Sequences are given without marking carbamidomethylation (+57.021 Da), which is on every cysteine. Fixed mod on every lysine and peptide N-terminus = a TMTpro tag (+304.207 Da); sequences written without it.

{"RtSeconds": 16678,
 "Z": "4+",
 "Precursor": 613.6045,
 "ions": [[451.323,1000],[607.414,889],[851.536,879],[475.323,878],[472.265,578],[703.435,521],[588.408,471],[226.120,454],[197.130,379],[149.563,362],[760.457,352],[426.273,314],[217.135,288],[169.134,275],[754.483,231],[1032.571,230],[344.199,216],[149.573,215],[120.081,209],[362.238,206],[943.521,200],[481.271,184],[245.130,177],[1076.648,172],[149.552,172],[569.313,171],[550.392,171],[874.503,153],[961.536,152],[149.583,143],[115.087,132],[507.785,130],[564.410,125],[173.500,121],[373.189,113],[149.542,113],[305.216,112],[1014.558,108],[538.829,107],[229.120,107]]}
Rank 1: GILDGNSAPVFPQPFGVK
Probability: 99%
Chemical formula: C102[13C]14H181N23[15N]4O30
Monoisotopic mass: 2450.3819 Da
Error: +2.9 ppm
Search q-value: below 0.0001
Protein: ADP-ribosylhydrolase ARH1 (Adprh, P54923)
Location: 240-257
Precursor neutral mass: 2450.389 Da
Residues the ladder does not order: P9-F11, P12-Q13
Annotation: 451.32 = y1, 607.41 = y3, 851.54 = y5, 475.32 = b2, 703.44 = b4, 588.41 = b3, 226.12 = int(PQ), 197.13 = int(PV), 760.46 = b5, 426.27 = y5²⁺, 217.14 = int(FP-CO), 169.13 = int(PV-CO), 754.48 = y4, 1032.57 = b8, 344.20 = int(PVF), 120.08 = immonium F, 362.24 = b1, 943.52 = b7-H2O, 245.13 = int(FP), 1076.65 = y7, 569.31 = int(PVFPQ), 550.39 = y2, 874.50 = b6, 961.54 = b7, 373.19 = int(FPQ), 305.22 = whole tag, 1014.56 = b8-H2O, 538.83 = y7²⁺, 229.12 = int(LD)

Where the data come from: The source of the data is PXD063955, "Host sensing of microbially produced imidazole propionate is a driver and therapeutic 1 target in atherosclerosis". The sample was obtained from Mus musculus. The proteins were cleaved with trypsin. Fragmentation was carried out by HCD, with Orbitrap Fusion as the instrument.